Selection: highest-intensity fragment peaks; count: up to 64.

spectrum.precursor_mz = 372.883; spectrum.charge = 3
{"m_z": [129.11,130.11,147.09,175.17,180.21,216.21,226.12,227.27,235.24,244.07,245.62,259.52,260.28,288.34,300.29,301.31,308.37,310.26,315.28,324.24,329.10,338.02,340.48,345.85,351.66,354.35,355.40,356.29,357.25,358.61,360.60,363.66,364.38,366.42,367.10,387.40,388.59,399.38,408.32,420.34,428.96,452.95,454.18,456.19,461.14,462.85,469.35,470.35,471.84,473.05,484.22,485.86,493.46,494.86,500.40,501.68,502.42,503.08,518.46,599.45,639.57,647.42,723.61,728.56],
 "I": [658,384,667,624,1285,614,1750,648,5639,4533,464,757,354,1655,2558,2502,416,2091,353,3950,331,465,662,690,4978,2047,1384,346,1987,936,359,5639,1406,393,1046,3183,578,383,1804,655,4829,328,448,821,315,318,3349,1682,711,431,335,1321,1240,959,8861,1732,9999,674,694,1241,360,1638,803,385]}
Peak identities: 129.11 y1-18; 147.09 y1; 300.29 y5^2+; 308.37 b5^2+; 363.66 b6-18^2+; 367.10 precursor-18^3+; 428.96 y7^2+; 485.86 b8^2+; 493.46 y8-18^2+; 502.42 y4 or y8^2+; 518.46 b4; 599.45 y5; 728.56 y6
Potential peptides:
#1 IM[+15.9949]KEPELLK, 0.95
Mods: oxidation on M2
Chemical formula: C50H89N11O15S
Matched intensity: 29%
Order not fixed by the main ion series: I1-M2, E6-L8

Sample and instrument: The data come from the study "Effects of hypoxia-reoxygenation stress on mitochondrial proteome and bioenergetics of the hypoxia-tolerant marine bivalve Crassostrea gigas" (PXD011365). Sample from Magallana gigas. Conditions of this sample: material: gill mitochondria. Digestion was done with trypsin. Ion dissociation was performed by CID. The fragment scans are low resolution (about ±0.5 m/z).